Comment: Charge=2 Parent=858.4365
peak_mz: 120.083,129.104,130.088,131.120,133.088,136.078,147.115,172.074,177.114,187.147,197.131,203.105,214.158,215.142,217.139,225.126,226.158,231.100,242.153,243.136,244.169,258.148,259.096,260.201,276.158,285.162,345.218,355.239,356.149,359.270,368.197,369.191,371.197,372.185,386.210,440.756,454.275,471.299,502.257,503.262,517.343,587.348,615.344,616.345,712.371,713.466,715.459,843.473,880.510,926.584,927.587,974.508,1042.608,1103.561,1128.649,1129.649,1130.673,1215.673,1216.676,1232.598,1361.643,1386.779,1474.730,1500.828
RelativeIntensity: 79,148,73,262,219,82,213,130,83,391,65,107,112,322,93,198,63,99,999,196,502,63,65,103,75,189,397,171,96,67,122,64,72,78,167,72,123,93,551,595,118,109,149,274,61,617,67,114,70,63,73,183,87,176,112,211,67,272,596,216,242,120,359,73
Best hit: LQLEEEMQQEITPK, probability 90%
Chemical formula: C73H122N18O27S
Precursor error: +8.0 ppm
Matched intensity: 36%
Backbone bonds with an ion: 10 of 13
From protein: ATP-dependent protease ATPase subunit HslU (hslU, A0AAW8RD43)
Protein's organism: Carnobacterium divergens
Measured neutral mass: 1714.858 Da
Order not fixed by the main ion series: L1-Q2, E10-I11
Ion assignments: 129.104 y1-H2O; 130.088 y1-NH3; 147.115 y1; 214.158 a2; 225.126 b2-NH3; 226.158 y2-H2O; 242.153 b2; 244.169 y2; 345.218 y3; 355.239 b3; 371.197 internal QLE; 587.348 y5; 843.473 y7; 974.508 y8; 1103.561 y9; 1232.598 y10; 1361.643 y11; 1474.730 y12

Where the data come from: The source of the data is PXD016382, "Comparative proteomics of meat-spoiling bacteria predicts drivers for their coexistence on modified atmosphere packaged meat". Sample conditions: material: bacterial cells; medium: meat simulation medium; time: exponential growth phase. Peptides were produced with trypsin as the protease. Fragmentation: HCD; instrument: Q Exactive HF-X.